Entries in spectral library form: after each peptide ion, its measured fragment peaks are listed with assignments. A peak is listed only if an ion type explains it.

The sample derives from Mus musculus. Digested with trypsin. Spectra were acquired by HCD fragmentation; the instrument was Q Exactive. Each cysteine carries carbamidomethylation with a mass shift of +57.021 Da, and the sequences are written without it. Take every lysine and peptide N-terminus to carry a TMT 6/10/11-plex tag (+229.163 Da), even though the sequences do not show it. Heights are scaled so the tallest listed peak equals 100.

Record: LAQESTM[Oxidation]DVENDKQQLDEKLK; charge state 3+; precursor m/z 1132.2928
230.171 100 intact tag
315.260 14 a1
343.255 29 b1
376.276 28 y1
386.295 4 a2
414.292 15 b2
488.332 20 y4(2+)
489.362 13 y2
542.353 12 b3
643.399 5 a4
671.394 17 b4
758.421 5 b5
909.079 32 y9(2+)
909.578 41 y9(2+)+i
975.663 25 y4
1023.614 6 y11(2+)
1090.691 6 y5
1110.960 25 prec-CH4SO(3+)
1126.616 6 prec-NH3(3+)
1203.779 5 y6
1514.717 5 b12-CH4SO
How sure: 0.99